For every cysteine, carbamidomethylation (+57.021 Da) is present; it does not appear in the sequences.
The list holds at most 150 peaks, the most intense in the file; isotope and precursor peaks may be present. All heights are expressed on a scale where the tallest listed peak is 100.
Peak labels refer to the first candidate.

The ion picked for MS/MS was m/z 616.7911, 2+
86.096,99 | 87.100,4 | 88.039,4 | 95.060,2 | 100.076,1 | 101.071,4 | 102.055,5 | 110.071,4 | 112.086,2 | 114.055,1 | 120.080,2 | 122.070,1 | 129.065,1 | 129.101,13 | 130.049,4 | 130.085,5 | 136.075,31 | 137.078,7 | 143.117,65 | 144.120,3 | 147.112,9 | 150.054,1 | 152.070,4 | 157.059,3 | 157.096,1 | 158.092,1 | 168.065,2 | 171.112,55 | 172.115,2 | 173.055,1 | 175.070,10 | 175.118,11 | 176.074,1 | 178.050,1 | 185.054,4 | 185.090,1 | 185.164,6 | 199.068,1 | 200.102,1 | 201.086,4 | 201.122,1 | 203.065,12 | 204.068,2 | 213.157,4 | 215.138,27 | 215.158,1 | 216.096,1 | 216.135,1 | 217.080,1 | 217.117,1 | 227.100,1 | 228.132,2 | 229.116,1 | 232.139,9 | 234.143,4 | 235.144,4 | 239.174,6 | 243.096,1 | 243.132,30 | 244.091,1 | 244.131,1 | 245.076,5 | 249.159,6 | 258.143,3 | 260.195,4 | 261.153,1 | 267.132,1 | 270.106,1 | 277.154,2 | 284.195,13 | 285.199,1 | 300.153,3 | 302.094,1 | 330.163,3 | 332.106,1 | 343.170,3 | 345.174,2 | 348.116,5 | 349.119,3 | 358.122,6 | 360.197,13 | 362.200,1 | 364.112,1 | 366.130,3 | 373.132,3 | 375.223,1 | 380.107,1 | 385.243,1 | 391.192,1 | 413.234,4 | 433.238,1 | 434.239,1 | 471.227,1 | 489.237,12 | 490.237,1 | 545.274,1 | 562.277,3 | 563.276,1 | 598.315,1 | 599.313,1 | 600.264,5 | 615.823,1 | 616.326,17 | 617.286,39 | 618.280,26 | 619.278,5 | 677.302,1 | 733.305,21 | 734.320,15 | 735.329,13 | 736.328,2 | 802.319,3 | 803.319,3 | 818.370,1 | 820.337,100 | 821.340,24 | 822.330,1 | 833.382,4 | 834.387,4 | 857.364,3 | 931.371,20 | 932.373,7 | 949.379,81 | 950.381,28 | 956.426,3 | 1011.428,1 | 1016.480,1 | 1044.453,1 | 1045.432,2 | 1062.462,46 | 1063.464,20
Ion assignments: 175.118 -> y1 +R, 232.139 -> y2 +G, 360.197 -> y3 +Q, 489.237 -> y4 +E, 733.305 -> y6 +DE, 820.337 -> y7 +S, 949.379 -> y8 +E, 1062.462 -> y9 +I, 171.112 -> b2 +AV, 284.195 -> b3 +I, 413.234 -> b4 +E, 158.092 -> y1-NH3, 343.170 -> y3-NH3, 471.227 -> y4-H2O, 600.264 -> y5-H2O, 931.371 -> y8-H2O, 1044.453 -> y9-H2O, 1045.432 -> y9-NH3, 143.117 -> a2, 385.243 -> a4, 175.070 -> int SD-CO, 185.054 -> int SD-H2O, 185.164 -> int VI-CO, 199.068 -> int ES-H2O, 203.065 -> int SD, 213.157 -> int VI, 215.138 -> int IE-CO, 217.080 -> int ES, 243.132 -> int IE, 245.076 -> int DE, 330.163 -> int IES, 332.106 -> int ESD, 86.096 -> imm L/I, 88.039 -> imm D, 101.071 -> imm Q, 102.055 -> imm E, 112.086 -> imm R-NH3, 87.100 -> imm L/I iso1, 144.120 -> a2 iso1, 172.115 -> b2 iso1, 176.074 -> int SD-CO iso1, 204.068 -> int SD iso1, 285.199 -> b3 iso1, 490.237 -> y4 iso1, 821.340 -> y7 iso1, 932.373 -> y8-H2O iso1, 950.381 -> y8 iso1, 1063.464 -> y9 iso1
Candidates, best first:
* AVIESDEEQGR: very strong, 99%
Elemental formula: C49H81N15O22
Precursor mass error: -0.3 ppm
Intensity explained: 70%
Cleavages seen: 8 of 10
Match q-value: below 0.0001
Protein: Secernin-1 (Scrn1, Q9CZC8)
Measured neutral mass: 1231.568 Da

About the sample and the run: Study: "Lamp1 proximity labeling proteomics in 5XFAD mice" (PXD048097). Sample species: Mus musculus. Conditions of this sample: treatment: proximity labeling with Lamp1 bait. Digestion enzyme: trypsin. The instrument was Q Exactive, and the fragmentation method was HCD.